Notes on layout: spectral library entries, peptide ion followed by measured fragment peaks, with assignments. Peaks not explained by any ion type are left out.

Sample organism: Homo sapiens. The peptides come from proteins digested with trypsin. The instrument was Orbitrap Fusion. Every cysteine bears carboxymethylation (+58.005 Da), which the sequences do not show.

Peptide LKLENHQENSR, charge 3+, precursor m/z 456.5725
110.071;4146 H immonium
112.087;1776 R-NH3 immonium
175.119;4047 y1
242.187;1228 b2
376.197;2681 y3
385.683;2879 y6²⁺
442.704;2170 y7²⁺
498.225;1593 y8-H2O²⁺
498.718;3518 y8-NH3²⁺
505.243;4365 y4
507.224;1952 y8²⁺
555.255;3671 y9-NH3²⁺
563.771;10000 y9²⁺
580.353;4399 b5-H2O
619.304;1662 y10-NH3²⁺
627.818;4266 y10²⁺
633.300;9549 y5
770.355;3992 y6
884.404;2659 y7
1013.447;1849 y8
Probability correct: 0.99